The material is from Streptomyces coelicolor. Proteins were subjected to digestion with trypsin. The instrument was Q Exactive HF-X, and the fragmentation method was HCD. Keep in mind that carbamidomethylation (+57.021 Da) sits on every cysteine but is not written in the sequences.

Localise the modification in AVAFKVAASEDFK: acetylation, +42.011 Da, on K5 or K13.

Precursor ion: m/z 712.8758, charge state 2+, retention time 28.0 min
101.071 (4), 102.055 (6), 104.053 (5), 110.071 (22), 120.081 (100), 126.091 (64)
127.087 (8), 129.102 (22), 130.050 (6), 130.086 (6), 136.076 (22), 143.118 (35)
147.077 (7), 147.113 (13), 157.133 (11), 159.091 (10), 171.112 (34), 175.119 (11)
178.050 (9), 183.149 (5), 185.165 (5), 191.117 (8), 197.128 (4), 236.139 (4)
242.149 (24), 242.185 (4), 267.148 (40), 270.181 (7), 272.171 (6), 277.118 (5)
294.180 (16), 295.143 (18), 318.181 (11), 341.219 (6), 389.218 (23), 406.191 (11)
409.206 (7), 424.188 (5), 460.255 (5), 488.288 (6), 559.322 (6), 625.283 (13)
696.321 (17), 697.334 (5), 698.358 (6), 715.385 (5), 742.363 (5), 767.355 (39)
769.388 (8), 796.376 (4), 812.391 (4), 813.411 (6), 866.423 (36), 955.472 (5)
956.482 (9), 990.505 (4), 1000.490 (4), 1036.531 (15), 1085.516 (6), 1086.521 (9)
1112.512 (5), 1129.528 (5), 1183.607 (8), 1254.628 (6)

Checked against y6 at 696.321, y7 at 767.355 and y8 at 866.423: K5 fits, no fit for K13. K5 carries the modification: AVAFK(ac)VAASEDFK.

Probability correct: 0.99
Annotated peaks: 147.113 -> y1 | 294.180 -> y2 | 409.206 -> y3 | 625.283 -> y5 | 696.321 -> y6 | 767.355 -> y7 | 866.423 -> y8 | 1036.531 -> y9 | 1183.607 -> y10 | 1254.628 -> y11 | 171.112 -> b2 | 242.149 -> b3 | 389.218 -> b4 | 559.322 -> b5 | 129.102 -> y1-H2O | 130.086 -> y1-NH3 | 143.118 -> a2 | 242.185 -> internal K(ac)V-CO | 270.181 -> internal K(ac)V | 318.181 -> internal FK(ac) | 341.219 -> internal K(ac)VA | 488.288 -> internal VAFK(ac) | 102.055 -> immonium E | 120.081 -> immonium F | 126.091 -> immonium K(ac)-NH3